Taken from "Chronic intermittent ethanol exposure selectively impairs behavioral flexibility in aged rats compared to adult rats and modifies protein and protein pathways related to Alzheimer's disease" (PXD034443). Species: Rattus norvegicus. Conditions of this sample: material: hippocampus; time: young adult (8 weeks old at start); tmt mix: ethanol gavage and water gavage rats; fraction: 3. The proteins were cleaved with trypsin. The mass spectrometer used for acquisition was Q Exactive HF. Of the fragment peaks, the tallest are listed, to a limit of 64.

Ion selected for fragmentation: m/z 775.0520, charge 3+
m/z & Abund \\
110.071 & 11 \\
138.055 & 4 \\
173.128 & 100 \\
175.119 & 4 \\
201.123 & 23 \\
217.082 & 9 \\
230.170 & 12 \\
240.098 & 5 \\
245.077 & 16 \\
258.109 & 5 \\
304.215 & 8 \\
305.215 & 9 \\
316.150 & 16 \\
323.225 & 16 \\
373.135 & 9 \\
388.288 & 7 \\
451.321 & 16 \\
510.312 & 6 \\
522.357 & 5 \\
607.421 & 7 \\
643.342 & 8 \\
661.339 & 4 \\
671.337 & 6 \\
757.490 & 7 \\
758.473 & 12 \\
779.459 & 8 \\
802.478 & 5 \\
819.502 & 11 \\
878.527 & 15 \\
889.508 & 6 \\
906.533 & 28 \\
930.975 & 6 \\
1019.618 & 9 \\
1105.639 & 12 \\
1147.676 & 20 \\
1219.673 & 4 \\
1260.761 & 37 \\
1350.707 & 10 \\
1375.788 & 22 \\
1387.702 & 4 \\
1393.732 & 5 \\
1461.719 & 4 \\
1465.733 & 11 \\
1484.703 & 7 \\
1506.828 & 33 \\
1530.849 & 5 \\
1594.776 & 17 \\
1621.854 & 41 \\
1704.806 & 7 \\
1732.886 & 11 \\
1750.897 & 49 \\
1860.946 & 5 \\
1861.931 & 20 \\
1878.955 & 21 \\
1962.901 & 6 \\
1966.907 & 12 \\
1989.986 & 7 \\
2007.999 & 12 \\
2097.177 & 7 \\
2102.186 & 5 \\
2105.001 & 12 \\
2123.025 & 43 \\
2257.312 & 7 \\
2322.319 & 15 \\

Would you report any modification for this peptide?
Yes, modified as follows: a TMTpro tag on K17.

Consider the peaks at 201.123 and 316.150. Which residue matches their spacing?
Gap 115.027: aspartate (D), residue mass 115.027.

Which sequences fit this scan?
TVDEQEDMDLQISPDRK[TMTpro] (prob. 99%)

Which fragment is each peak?
173.128 -> a2, 201.123 -> b2, 217.082 -> int DE-CO, 240.098 -> int EQ-H2O, 245.077 -> int DE, 258.109 -> int EQ, 304.215 -> y2++, 305.215 -> intact tag, 316.150 -> b3, 373.135 -> int DEQ, 451.321 -> y1, 510.312 -> y6++, 607.421 -> y2, 802.478 -> y4-NH3, 819.502 -> y4, 889.508 -> y5-NH3, 906.533 -> y5, 930.975 -> y13-H2O++, 1019.618 -> y6, 1147.676 -> y7, 1260.761 -> y8, 1375.788 -> y9, 1506.828 -> y10, 1621.854 -> y11, 1732.886 -> y12-H2O, 1750.897 -> y12, 1860.946 -> y13-H2O, 1861.931 -> y13-NH3, 1878.955 -> y13, 1989.986 -> y14-H2O, 2007.999 -> y14, 2105.001 -> y15-H2O, 2123.025 -> y15

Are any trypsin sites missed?
1 (after R16).

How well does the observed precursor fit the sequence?
The theoretical m/z is 775.0517, which gives an error of +0.3 ppm.

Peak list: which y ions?
y1, y2, y4, y5, y6, y7, y8, y9, y10, y11, y12, y13, y14 and y15.